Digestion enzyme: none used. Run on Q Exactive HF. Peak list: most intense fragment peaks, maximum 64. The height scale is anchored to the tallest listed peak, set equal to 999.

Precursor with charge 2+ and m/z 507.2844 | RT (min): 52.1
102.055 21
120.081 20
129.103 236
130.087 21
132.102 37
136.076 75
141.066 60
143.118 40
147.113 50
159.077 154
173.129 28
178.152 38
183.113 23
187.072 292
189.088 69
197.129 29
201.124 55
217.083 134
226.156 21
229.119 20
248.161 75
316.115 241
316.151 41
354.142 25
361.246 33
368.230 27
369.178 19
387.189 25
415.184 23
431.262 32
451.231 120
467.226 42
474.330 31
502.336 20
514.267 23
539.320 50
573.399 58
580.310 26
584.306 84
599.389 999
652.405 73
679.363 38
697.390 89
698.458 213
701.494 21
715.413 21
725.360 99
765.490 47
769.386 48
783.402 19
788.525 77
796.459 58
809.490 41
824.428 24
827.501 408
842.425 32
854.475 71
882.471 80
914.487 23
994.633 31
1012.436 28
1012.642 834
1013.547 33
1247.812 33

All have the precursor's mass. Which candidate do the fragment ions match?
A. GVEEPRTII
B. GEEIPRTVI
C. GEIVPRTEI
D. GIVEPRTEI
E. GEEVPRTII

Pick E, GEEVPRTII. Matched b and y ions: 6 for A, 7 for B, 4 for C, 2 for D and 10 for E.

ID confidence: 99%
Ions assigned:
m/z 102.055: immonium E
m/z 132.102: y1
m/z 159.077: a2
m/z 187.072: b2
m/z 197.129: int(VP)
m/z 201.124: int(EV-CO)
m/z 229.119: int(EV)
m/z 316.115: b3
m/z 387.189: a4
m/z 415.184: b4
m/z 502.336: y4
m/z 599.389: y5
m/z 698.458: y6
m/z 769.386: b7
m/z 809.490: y7-H2O
m/z 827.501: y7
m/z 854.475: a8
m/z 882.471: b8